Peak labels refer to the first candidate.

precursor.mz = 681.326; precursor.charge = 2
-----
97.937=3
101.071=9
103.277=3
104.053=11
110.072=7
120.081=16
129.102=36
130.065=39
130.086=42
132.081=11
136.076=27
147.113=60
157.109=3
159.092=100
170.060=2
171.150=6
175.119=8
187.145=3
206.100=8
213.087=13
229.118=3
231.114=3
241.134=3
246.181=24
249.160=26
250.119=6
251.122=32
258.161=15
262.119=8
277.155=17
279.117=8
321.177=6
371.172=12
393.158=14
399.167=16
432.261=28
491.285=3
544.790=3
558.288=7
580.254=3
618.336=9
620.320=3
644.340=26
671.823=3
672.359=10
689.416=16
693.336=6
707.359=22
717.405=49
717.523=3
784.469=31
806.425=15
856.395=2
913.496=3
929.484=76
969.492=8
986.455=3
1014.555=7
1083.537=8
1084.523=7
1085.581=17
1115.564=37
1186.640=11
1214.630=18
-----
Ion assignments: 147.113 y_1; 130.086 y_1-NH3; 129.102 y_1-H2O; 251.122 a_2; 136.076 imm Y; 707.359 y_7; 120.081 imm F; 806.425 y_8; 393.158 b_3; 104.053 imm M; 1083.537 y_10; 279.117 b_2; 969.492 y_9; 321.177 y_3; 491.285 y_5; 620.320 y_6
Shortlist:
  MFNYVSEGISSK (prob. 99%)
Mods: none
Formula: C60H92N14O20S
Calculated monoisotopic mass: 1360.6333 Da
Explained intensity: 30%
Bonds covered: 8 of 11
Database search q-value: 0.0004
Protein match: TOG domain-containing protein (NEMVEDRAFT_v1g183698, A7RZB8)
Residues: 1294-1305
Taxon: Nematostella vectensis
Residues the ladder does not order: M1-F2, G8-I9

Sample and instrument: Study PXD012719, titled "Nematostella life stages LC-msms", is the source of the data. Organism of origin: Nematostella vectensis. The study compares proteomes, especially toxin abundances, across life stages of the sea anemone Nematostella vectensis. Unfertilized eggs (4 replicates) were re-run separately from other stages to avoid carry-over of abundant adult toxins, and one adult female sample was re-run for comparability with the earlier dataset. Proteins were subjected to digestion with trypsin. Instrument used: Q Exactive. Fragmentation used: HCD.